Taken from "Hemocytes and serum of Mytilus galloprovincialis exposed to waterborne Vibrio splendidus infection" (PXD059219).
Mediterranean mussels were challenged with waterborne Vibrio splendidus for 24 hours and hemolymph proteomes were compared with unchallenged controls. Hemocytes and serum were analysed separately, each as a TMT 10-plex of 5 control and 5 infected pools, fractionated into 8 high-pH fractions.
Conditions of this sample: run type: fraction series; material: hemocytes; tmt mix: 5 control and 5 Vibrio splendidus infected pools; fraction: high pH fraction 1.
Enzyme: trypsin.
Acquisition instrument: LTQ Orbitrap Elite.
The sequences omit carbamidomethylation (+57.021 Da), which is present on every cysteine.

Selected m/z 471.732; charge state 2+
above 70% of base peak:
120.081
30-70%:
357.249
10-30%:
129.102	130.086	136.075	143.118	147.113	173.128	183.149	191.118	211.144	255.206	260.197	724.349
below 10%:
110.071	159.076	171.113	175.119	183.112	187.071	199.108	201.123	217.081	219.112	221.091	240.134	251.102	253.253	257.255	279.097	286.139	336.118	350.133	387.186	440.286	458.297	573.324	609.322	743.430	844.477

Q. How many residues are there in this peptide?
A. It contains 8 residues.

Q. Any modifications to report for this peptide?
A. No modification to report.

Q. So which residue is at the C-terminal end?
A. K = lysine.

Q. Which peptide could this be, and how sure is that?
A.
  FADYGEIK 95%

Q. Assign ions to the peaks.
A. 147.113: y1, 260.197: y2, 609.322: y5, 724.349: y6, 219.112: b2, 129.102: y1-H2O, 130.086: y1-NH3, 191.118: a2, 159.076: int. AD-CO, 187.071: int. AD, 221.091: int. YG, 251.102: int. DY-CO, 279.097: int. DY, 336.118: int. DYG, 350.133: int. ADY, 120.081: immonium F, 136.075: immonium Y

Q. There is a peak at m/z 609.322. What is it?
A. That's y5 at m/z 609.322, in other words the last 5 residues (YGEIK), charge 1+.

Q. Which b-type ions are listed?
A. b2.

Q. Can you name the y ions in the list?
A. y1, y2, y5 and y6.

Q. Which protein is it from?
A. RNA-binding protein 8A (MGAL_10B084074, A0A8B6DT66), residues 94 to 101.